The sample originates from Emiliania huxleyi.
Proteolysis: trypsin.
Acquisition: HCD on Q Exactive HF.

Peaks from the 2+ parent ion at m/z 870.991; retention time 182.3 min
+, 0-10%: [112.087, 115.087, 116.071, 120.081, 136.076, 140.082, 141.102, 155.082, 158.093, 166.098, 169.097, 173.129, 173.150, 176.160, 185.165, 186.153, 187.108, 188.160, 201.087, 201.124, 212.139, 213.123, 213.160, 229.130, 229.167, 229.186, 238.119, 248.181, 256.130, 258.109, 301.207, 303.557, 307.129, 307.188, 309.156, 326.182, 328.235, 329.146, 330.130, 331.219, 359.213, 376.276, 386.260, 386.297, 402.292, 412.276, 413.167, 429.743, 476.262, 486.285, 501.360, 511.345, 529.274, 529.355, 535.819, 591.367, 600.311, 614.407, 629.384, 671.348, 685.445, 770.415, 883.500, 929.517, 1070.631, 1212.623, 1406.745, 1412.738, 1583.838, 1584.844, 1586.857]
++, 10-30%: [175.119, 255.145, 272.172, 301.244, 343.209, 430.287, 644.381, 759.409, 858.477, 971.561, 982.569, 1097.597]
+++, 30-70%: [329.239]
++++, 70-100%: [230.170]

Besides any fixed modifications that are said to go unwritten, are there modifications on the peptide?
Yes - a TMT 6/10/11-plex tag on the N-terminus.

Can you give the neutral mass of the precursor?
M = (m/z − 1.00728) × 2 = 1739.967 Da.

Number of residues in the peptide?
Number of residues: 15.

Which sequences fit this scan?
(+229.16)-VTVDDVLVAAGEAPR
Confidence: secure
Runners-up: n/a

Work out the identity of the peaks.
y1 (175.119), y2 (272.172), y3 (343.209), y5 (529.274), y6 (600.311), y7 (671.348), y8 (770.415), y9 (883.500), y10 (982.569), y11 (1097.597), y12 (1212.623), y14 (1412.738), b1 (329.239), b2 (430.287), b3 (529.355), b4 (644.381), b5 (759.409), b6 (858.477), b7 (971.561), b8 (1070.631), y1-17 (158.093), y2-17 (255.145), y3-17 (326.182), b2-18 (412.276), b3-18 (511.345), a1 (301.244), a2 (402.292), a3 (501.360), internal AP-28 (141.102), internal AP (169.097), internal TV-28 (173.129), internal VL-28 (185.165), internal EA (201.087), internal TV (201.124), internal VL (213.160), internal AGE (258.109), internal AAGE (329.146), internal VDD (330.130), imm. R-17 (112.087), whole tag (230.170)

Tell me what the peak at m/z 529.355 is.
m/z 529.355 corresponds to b3, i.e. the first 3 residues (VTV), charge 1+.

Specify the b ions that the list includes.
b1, b2, b3, b4, b5, b6, b7 and b8.

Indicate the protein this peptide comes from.
Dihydrolipoamide acetyltransferase component of pyruvate dehydrogenase complex (EHUX00137_LOCUS40057, A0A7S3TKA3), residues 334 to 348.